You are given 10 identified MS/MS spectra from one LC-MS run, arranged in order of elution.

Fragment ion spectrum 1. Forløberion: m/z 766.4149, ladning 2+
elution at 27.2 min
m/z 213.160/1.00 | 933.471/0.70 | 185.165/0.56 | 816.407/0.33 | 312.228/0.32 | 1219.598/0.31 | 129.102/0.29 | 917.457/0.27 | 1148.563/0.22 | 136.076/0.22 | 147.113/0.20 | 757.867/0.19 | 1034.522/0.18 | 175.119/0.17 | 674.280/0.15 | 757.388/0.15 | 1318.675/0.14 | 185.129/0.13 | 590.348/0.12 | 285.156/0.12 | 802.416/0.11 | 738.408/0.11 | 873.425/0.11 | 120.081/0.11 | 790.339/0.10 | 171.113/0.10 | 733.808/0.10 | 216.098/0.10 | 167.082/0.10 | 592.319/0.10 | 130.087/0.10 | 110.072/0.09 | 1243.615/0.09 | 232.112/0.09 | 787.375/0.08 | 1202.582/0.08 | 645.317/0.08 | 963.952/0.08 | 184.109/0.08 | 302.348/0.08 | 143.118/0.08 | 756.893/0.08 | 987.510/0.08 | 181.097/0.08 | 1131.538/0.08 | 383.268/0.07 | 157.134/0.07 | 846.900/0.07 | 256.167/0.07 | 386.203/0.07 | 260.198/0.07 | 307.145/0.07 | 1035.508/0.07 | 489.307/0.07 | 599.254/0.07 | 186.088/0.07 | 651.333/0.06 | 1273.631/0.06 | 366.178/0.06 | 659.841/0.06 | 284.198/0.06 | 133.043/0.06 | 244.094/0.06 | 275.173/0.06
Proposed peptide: VLVANTPMDSDKIK selected as M+1
Match confidence: firm
Modifications: none
Matched intensity: 57%
Peak identities: y1 (147.113), y2 (260.198), y5 (590.348), y8 (933.471), y9 (1034.522), y10 (1148.563), y11 (1219.598), y12 (1318.675), y12²⁺ (659.841), b2 (213.160), b3 (312.228), b4 (383.268), y1-H2O (129.102), y1-NH3 (130.087), y10-NH3 (1131.538), y11-NH3 (1202.582), y12-NH3²⁺ (651.333), a2 (185.165), int VA-CO (143.118), int VA (171.113), int AN (186.088), int NT (216.098), int LVA (284.198), int VAN (285.156), int VANT (386.203), int PMDSDK (674.280)

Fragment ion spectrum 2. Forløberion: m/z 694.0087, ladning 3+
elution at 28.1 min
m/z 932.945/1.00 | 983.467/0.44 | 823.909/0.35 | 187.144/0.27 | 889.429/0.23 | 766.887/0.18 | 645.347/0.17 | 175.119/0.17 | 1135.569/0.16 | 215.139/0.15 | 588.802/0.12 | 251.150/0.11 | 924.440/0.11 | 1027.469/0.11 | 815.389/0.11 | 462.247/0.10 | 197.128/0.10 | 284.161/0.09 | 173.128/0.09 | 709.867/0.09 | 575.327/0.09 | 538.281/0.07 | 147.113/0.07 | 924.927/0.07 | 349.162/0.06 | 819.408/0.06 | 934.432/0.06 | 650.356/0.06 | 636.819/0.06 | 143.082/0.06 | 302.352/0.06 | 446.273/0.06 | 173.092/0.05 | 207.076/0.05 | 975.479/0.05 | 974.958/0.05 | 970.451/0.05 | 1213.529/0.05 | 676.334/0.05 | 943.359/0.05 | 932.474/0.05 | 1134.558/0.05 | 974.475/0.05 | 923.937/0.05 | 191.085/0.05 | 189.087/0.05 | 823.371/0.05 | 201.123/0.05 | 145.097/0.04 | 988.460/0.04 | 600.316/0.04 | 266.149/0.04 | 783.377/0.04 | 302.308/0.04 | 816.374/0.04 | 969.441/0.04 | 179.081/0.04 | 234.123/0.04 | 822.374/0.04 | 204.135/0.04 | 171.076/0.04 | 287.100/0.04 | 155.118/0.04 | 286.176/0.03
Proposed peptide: ITSMNNELTSQREEASLR selected as M+1
Match confidence: firm
Modifications: none
Matched intensity: 64%
Peak identities: y1 (175.119), y4 (446.273), y9²⁺ (538.281), y10²⁺ (588.802), y11²⁺ (645.347), y12²⁺ (709.867), y13²⁺ (766.887), y14²⁺ (823.909), y15²⁺ (889.429), y16²⁺ (932.945), y17²⁺ (983.467), b2 (215.139), y14-NH3²⁺ (815.389), y16-H2O²⁺ (923.937), y16-NH3²⁺ (924.440), y17-NH3²⁺ (974.958), b2-H2O (197.128), b3-H2O (284.161), a2 (187.144), int TS-H2O (171.076), int SL-CO (173.128), int TS (189.087), int SL (201.123)

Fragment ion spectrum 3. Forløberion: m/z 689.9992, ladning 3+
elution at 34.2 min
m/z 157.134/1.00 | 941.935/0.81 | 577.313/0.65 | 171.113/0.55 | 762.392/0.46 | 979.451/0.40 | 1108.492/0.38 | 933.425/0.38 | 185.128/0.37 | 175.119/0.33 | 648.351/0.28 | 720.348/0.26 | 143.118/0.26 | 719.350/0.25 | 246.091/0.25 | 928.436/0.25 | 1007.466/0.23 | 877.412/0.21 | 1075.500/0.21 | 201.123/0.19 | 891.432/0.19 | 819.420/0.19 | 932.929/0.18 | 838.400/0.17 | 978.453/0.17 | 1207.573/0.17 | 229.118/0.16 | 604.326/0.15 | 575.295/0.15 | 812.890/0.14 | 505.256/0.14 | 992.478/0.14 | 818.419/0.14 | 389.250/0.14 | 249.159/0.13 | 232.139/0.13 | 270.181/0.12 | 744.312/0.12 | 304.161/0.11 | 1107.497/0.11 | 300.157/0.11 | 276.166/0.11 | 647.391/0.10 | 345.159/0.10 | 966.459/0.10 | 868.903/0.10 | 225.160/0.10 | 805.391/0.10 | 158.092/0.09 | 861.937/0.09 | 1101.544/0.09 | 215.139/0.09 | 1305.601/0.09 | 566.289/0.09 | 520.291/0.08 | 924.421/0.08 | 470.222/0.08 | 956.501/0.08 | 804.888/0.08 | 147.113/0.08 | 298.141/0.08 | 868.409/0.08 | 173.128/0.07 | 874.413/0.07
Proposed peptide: AIEEERAEFTENAGMLTR selected as M+1
Match confidence: firm
Modifications: none
Matched intensity: 50%
Peak identities: y1 (175.119), y2 (276.166), y3 (389.250), y4 (520.291), y5 (577.313), y6 (648.351), y7 (762.392), y8 (891.432), y9 (992.478), y14²⁺ (812.890), y15²⁺ (877.412), y16²⁺ (941.935), b2 (185.128), b8 (928.436), b9 (1075.500), b11 (1305.601), y1-NH3 (158.092), y8-NH3 (874.413), y15-H2O²⁺ (868.409), y15-NH3²⁺ (868.903), y16-H2O²⁺ (932.929), y16-NH3²⁺ (933.425), a2 (157.134), int LT (215.139)

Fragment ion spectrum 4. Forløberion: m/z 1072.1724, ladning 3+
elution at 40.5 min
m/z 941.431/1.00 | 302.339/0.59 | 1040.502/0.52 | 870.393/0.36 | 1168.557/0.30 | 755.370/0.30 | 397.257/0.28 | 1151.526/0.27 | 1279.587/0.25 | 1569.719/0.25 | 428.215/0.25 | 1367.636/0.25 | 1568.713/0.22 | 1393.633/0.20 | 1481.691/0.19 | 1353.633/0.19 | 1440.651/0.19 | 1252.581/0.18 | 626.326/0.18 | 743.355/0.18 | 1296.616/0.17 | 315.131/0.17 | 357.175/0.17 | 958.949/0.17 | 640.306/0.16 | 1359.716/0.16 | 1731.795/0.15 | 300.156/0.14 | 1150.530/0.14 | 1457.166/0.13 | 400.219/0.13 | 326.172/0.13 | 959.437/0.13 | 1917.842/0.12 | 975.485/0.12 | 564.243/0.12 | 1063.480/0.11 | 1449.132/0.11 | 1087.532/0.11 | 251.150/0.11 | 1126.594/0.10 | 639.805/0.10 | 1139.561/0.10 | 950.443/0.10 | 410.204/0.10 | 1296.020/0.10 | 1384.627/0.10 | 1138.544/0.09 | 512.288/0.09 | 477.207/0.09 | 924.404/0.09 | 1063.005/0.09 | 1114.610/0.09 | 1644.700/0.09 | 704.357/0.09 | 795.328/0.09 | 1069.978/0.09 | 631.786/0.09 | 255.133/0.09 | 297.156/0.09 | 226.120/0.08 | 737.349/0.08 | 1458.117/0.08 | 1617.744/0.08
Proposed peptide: DALGAYLDRYNTSQYNAQQVADENDHLK selected as M+2
Match confidence: good
Modifications: none
Matched intensity: 70%
Peak identities: y3 (397.257), y4 (512.288), y5 (626.326), y6 (755.370), y7 (870.393), y8 (941.431), y9 (1040.502), y10 (1168.557), y11 (1296.616), y12 (1367.636), y13 (1481.691), y25²⁺ (1457.166), b3 (300.156), b4 (357.175), b5 (428.215), b7 (704.357), b9 (975.485), b10 (1138.544), b11 (1252.581), b12 (1353.633), b13 (1440.651), b14 (1568.713), b15 (1731.795), b17²⁺ (958.949), y6-H2O (737.349), y8-NH3 (924.404), y10-H2O (1150.530), y10-NH3 (1151.526), y11-NH3 (1279.587), y11-H2O²⁺ (639.805), y11-NH3²⁺ (640.306), y23-NH3²⁺ (1384.627), b5-H2O (410.204), b17-NH3²⁺ (950.443), a5 (400.219), int HL (251.150), int QYNA (477.207), b14 M+1 (1569.719)

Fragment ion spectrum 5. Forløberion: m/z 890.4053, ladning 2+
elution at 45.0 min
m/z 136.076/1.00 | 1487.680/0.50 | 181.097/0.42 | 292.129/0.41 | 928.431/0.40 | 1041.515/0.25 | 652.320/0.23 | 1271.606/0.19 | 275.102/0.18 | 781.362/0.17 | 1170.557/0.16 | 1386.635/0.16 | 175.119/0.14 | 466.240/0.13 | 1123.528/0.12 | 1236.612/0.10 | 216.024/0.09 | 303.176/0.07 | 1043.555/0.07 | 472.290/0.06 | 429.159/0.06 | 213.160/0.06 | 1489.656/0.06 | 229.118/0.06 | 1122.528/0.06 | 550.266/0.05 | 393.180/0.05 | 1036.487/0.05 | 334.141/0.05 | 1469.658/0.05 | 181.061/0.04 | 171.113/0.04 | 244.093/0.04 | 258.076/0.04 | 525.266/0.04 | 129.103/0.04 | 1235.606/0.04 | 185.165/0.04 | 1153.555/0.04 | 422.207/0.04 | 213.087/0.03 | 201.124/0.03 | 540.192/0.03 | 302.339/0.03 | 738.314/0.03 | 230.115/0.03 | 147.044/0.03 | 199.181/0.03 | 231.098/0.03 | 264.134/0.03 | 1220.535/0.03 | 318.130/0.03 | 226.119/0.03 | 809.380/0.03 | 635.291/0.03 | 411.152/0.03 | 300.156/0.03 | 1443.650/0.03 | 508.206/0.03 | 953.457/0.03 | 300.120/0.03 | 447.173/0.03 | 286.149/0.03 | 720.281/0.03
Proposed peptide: YQTDTEIFEWYQR selected as M+1
Match confidence: firm
Modifications: none
Matched intensity: 68%
Peak identities: y1 (175.119), y2 (303.176), y3 (466.240), y4 (652.320), y5 (781.362), y6 (928.431), y7 (1041.515), y8 (1170.557), y9 (1271.606), y10 (1386.635), y11 (1487.680), b2 (292.129), b3 (393.180), b4 (508.206), y2-NH3 (286.149), y4-NH3 (635.291), y11-H2O (1469.658), b2-NH3 (275.102), b6-H2O (720.281), a2 (264.134), int TE-H2O (213.087), int QT (230.115), int TE (231.098), int TDT-H2O (300.120), int TDT (318.130), int TDTE (447.173), Y immonium (136.076)

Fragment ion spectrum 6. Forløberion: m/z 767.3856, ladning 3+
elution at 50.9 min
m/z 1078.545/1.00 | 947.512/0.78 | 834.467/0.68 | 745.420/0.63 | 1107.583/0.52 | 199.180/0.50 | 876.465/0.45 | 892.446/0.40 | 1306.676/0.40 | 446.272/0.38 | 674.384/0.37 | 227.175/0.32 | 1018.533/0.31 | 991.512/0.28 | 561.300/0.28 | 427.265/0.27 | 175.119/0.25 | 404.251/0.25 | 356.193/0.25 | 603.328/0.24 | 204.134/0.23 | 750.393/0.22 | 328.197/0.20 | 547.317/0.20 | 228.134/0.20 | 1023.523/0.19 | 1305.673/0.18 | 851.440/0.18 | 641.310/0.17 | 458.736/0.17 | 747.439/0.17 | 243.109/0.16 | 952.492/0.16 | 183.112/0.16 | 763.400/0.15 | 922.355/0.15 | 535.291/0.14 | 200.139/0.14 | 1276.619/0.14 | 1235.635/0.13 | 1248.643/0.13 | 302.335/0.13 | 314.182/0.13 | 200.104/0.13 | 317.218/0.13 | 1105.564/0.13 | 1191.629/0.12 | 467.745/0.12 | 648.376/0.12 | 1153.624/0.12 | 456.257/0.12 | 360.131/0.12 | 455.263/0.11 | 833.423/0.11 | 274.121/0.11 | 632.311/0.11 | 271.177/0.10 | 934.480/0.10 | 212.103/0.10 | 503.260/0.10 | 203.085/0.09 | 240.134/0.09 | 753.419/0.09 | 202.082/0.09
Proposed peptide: RAVEFFTTAGNSAAMALDSALR selected as M+1
Match confidence: good
Modifications: none
Matched intensity: 35%
Peak identities: y1 (175.119), y4 (446.272), y5 (561.300), y6 (674.384), y7 (745.420), y8 (876.465), y10 (1018.533), y11 (1105.564), y13 (1276.619), b4 (456.257), b5 (603.328), b6 (750.393), b7 (851.440), b8 (952.492), b9 (1023.523), b12²⁺ (641.310), y2-NH3 (271.177), b7-H2O (833.423), b8-H2O (934.480), b8-H2O²⁺ (467.745), b9-H2O²⁺ (503.260), b12-H2O²⁺ (632.311), int AGN (243.109), int AAM (274.121)

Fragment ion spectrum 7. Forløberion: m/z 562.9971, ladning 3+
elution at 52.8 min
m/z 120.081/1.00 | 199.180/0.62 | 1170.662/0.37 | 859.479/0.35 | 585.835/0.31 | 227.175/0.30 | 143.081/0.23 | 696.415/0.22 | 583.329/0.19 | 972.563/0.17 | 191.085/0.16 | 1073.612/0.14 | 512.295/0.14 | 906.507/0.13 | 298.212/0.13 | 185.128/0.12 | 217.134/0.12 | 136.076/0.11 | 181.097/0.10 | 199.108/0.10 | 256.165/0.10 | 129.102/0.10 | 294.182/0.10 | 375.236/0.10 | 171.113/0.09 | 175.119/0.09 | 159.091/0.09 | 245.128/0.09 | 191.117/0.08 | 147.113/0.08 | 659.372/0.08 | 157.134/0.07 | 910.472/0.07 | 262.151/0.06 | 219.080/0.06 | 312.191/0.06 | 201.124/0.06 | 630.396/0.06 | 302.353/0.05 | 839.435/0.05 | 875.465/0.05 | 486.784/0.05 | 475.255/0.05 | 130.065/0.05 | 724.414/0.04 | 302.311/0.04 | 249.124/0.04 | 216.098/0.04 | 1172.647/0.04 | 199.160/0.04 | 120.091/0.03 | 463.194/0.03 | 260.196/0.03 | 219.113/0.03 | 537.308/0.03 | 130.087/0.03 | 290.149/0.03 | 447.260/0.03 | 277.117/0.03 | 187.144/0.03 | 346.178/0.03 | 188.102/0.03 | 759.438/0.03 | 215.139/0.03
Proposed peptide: ILAAFPTLYLAHLSR selected as M+1
Match confidence: firm
Modifications: none
Matched intensity: 81%
Peak identities: y1 (175.119), y2 (262.151), y3 (375.236), y4 (512.295), y5 (583.329), y6 (696.415), y7 (859.479), y8 (972.563), y8²⁺ (486.784), y9 (1073.612), y9²⁺ (537.308), y10 (1170.662), y10²⁺ (585.835), y11²⁺ (659.372), b2 (227.175), b3 (298.212), a2 (199.180), int AA (143.081), int LA-CO (157.134), int PT-CO (171.113), int PT-H2O (181.097), int LA (185.128), int TL-CO (187.144), int AF-CO (191.117), int PT (199.108), int LS (201.124), int TL (215.139), int FP-CO (217.134), int AF (219.113), int FP (245.128), int LAA (256.165), int AAF (290.149), int PTL-H2O (294.182), int PTL (312.191), int FPT (346.178), int PTLY (475.255), F immonium (120.081), Y immonium (136.076)

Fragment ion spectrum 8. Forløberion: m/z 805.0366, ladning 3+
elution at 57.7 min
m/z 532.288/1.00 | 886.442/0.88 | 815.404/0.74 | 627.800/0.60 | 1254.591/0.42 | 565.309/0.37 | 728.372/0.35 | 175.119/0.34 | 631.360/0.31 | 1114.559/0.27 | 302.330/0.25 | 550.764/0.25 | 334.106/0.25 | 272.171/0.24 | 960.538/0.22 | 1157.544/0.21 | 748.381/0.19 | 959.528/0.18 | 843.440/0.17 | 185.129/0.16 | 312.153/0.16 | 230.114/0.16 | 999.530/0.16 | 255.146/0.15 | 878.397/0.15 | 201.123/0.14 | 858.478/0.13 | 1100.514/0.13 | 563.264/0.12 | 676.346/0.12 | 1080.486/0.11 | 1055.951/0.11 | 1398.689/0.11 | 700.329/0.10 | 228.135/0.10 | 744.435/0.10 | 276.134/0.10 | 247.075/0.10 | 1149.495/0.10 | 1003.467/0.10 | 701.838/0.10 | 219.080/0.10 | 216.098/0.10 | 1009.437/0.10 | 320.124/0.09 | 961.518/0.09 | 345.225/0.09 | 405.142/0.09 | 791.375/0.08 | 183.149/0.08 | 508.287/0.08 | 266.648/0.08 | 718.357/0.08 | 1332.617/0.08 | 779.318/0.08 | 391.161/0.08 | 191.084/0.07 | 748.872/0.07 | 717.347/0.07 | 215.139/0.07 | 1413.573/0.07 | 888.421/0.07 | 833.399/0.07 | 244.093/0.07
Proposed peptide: LAAC[Carbamidomethyl]FIDSMASMDIASYGYGIR selected as M+1
Match confidence: firm
Modifications: carbamidomethylation on C4
Matched intensity: 38%
Peak identities: y1 (175.119), y3 (345.225), y4 (508.287), y5 (565.309), y6 (728.372), y7 (815.404), y8 (886.442), y9 (999.530), y10 (1114.559), y12 (1332.617), b2 (185.129), b5 (563.264), b6 (676.346), b7 (791.375), b9 (1009.437), b10 (1080.486), b13 (1413.573), b11-H2O (1149.495), int DSM (334.106), int DSMA (405.142)

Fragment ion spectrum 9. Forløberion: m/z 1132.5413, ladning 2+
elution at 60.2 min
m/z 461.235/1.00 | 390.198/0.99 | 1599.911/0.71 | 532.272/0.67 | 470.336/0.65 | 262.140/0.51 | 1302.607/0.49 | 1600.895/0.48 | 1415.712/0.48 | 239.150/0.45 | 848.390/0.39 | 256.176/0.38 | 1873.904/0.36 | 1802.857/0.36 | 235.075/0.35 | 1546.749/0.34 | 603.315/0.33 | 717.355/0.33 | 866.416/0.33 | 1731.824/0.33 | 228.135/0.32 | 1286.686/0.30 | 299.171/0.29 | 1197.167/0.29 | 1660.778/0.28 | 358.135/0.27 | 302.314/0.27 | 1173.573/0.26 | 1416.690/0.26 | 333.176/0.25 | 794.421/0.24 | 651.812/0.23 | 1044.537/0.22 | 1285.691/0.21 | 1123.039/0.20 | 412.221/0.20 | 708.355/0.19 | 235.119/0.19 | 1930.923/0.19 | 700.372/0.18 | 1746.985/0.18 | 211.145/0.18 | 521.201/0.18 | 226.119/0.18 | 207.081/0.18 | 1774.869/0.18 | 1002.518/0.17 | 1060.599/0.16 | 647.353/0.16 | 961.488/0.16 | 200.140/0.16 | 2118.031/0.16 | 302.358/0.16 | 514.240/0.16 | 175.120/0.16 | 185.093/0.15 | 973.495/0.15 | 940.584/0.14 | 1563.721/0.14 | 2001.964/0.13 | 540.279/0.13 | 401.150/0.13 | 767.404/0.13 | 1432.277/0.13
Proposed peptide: VRPFAEC[Carbamidomethyl]LAEEIMNAAAGADK selected as M+1
Match confidence: firm
Modifications: carbamidomethylation on C7
Matched intensity: 57%
Peak identities: y2 (262.140), y3 (333.176), y4 (390.198), y5 (461.235), y6 (532.272), y7 (603.315), y8 (717.355), y9 (848.390), y10 (961.488), y15 (1563.721), b2 (256.176), b6 (700.372), b8 (973.495), b9 (1044.537), b10 (1173.573), b11 (1302.607), b11²⁺ (651.812), b12 (1415.712), b12²⁺ (708.355), b13 (1546.749), b14 (1660.778), b15 (1731.824), b15²⁺ (866.416), b16 (1802.857), b17 (1873.904), b18 (1930.923), b19 (2001.964), b2-NH3 (239.150), a16 (1774.869), parent-H2O²⁺ (1123.039)

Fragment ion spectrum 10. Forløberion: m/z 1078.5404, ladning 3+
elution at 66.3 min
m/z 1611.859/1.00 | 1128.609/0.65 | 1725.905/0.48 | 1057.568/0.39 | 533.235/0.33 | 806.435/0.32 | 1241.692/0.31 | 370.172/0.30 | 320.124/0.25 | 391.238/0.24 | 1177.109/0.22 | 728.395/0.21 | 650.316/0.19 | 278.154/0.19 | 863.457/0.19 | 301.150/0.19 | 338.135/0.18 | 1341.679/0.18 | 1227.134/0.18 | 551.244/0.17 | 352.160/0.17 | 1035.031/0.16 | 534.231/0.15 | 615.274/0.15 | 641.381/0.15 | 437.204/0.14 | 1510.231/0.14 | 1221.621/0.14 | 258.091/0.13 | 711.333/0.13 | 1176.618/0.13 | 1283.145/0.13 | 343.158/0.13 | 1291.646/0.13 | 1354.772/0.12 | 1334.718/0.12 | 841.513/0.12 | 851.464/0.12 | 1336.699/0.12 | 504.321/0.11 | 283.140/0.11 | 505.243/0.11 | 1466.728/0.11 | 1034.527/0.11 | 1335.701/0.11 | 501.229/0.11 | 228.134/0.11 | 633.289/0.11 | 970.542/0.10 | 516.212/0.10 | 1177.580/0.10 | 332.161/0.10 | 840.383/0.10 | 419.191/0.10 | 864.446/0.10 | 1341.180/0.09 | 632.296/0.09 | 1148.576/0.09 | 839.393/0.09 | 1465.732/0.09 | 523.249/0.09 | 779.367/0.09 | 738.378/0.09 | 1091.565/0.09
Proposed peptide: NVSSYVETGNIDNINPC[Carbamidomethyl]LIASELSHIIMK selected as M+2
Match confidence: good
Modifications: carbamidomethylation on C17
Matched intensity: 70%
Peak identities: y2 (278.154), y3 (391.238), y4 (504.321), y5 (641.381), y8 (970.542), y9 (1057.568), y10 (1128.609), y11 (1241.692), y12 (1354.772), y14 (1611.859), y14²⁺ (806.435), y15 (1725.905), y15²⁺ (863.457), y18²⁺ (1034.527), y21²⁺ (1176.618), y22²⁺ (1227.134), y23²⁺ (1291.646), y24²⁺ (1341.180), b3 (301.150), b5 (551.244), b6 (650.316), b7 (779.367), y23-NH3²⁺ (1283.145), b3-H2O (283.140), b4-H2O (370.172), b5-H2O (533.235), b6-H2O (632.296), b6-NH3 (633.289), a5 (523.249), int NI (228.134), int PC[Carbamidomethyl] (258.091), int SSY-H2O (320.124), int SSY (338.135), int VSSY (437.204), y18²⁺ M+1 (1035.031), y24²⁺ M+1 (1341.679)

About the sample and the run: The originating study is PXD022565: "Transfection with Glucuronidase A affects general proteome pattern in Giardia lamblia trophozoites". Derived from Giardia duodenalis assemblage B. Sample details: strain: WBC6; material: trophozoites; genotype: wild type (untransfected); medium: modified TYI-S-33. For digestion, trypsin was used. Note that the data were acquired on Q Exactive HF with HCD fragmentation.